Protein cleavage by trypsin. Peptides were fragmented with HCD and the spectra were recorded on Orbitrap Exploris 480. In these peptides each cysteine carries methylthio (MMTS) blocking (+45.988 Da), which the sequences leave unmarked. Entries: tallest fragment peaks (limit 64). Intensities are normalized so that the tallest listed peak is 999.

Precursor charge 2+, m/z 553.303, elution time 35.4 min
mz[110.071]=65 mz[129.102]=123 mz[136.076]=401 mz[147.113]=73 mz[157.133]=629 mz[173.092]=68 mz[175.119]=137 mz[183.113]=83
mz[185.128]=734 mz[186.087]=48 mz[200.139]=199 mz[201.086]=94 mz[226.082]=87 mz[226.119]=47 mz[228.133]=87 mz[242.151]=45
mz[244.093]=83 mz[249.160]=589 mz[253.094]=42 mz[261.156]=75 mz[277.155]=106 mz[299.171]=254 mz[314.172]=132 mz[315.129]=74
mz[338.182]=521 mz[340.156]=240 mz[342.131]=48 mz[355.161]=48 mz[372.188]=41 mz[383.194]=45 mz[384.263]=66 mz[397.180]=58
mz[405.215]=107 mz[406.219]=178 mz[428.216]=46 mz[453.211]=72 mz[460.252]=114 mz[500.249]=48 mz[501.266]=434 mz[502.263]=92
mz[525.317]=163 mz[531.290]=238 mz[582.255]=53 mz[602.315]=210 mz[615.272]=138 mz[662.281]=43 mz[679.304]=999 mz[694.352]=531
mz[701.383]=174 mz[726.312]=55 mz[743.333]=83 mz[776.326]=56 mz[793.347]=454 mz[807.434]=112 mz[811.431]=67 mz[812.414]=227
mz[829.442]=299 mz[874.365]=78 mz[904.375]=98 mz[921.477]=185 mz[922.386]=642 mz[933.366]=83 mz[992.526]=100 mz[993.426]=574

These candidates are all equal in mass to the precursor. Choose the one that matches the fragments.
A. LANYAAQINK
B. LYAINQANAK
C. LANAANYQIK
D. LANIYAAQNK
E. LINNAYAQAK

D - LANIYAAQNK. Matched ions (b and y): 7 for A, 5 for B, 6 for C, 10 for D and 3 for E.

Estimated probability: 0.99
Peak labels:
ion	m/z
y1-H2O+	129.10
immonium Y	136.08
y1+	147.11
a2+	157.13
b2+	185.13
y2+	261.16
b3+	299.17
y3-NH3+	372.19
y4+	460.25
y5+	531.29
y6+	694.35
y7+	807.43
y8+	921.48
y9+	992.53